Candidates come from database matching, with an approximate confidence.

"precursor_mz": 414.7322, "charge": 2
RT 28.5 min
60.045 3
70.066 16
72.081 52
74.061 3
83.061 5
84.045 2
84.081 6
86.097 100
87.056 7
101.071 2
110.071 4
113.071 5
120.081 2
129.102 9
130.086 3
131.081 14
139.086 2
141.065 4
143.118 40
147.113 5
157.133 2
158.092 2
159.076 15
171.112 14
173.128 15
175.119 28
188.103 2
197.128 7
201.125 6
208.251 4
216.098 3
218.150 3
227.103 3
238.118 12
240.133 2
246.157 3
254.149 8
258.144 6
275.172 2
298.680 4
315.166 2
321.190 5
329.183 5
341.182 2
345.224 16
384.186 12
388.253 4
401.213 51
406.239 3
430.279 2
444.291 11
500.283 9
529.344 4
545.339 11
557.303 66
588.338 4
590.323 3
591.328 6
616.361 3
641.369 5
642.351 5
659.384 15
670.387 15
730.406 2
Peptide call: ASLGVPER [99%]
PTMs: none; Elemental formula: C35H61N11O12; Calculated mass: 827.4501 Da; Backbone bonds with an ion: 5 of 7; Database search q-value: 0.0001; Protein match: Glycosyl transferase (RAM_38015, A0A9R0P4E5); Location: 154-161; Residues the ladder does not order: A1-S2, P6-E7
Labelled peaks: 60.045 Imm-S; 70.066 Imm-P; 72.081 Imm-V; 84.045 Imm-E-18; 86.097 Imm-L/I; 131.081 a_2; 141.065 b_2-18; 158.092 y_1-17; 159.076 b_2; 175.119 y_1; 197.128 internal-VP; 227.103 internal-PE; 240.133 internal-SLG-18; 254.149 b_3-18; 258.144 internal-SLG; 329.183 b_4; 384.186 y_3-17; 401.213 y_3; 500.283 y_4; 557.303 y_5; 670.387 y_6
Apparently also in the isolation window: GLNTVVAR, charge 2, m/z 415.25; its peaks: 171.112 b_2; 246.157 y_2; 345.224 y_3; 444.291 y_4; 545.339 y_5; 659.384 y_6

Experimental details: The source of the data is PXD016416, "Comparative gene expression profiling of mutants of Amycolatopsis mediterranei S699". The sample was obtained from Amycolatopsis mediterranei S699. Sample details: material: cells. The peptides come from proteins digested with trypsin. Source instrument: Q Exactive.